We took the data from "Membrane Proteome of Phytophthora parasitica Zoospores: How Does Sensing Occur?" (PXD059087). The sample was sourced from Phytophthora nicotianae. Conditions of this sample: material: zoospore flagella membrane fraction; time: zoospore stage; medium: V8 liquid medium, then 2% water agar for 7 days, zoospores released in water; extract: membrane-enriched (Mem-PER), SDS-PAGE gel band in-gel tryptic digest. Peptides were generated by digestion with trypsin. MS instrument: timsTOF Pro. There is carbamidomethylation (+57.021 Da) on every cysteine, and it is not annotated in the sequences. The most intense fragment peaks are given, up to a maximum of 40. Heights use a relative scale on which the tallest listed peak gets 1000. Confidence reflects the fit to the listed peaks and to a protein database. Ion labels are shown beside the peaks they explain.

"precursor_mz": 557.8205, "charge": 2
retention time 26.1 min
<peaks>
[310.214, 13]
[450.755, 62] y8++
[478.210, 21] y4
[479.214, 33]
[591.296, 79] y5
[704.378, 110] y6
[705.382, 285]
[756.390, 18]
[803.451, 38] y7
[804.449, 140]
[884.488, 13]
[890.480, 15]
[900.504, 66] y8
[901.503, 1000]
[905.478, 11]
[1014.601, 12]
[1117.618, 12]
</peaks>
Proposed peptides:
* TLPVILCGNK (very high, 99%)
Mods: only the fixed ones; Elemental formula: C49H87N13O14S; Error: +4.3 ppm; Cleavages seen: 5 of 9; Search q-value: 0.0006; Precursor neutral mass: 1113.626 Da; Order taken from the database: T1-L2, C7-K10